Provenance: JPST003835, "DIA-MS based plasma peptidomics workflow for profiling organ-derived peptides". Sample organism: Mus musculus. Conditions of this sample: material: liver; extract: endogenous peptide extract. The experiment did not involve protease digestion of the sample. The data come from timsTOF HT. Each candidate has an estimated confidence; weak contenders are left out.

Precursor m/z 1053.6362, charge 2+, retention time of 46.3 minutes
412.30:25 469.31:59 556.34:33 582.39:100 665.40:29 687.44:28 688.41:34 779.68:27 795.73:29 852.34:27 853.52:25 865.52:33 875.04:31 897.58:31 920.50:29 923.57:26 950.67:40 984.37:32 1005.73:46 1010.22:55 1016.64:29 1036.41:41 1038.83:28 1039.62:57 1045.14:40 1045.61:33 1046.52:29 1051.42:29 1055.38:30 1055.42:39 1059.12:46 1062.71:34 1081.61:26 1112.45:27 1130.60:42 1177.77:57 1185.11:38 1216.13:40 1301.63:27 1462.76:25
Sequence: AKVAVLGASGGIGQPLSLLLKN, probability 60%
What each peak is:
* 469.31 = b5
* 582.39 = b6
* 687.44 = y6
* 897.58 = y8
* 923.57 = b20 2+
* 1045.14 = prec-NH3 2+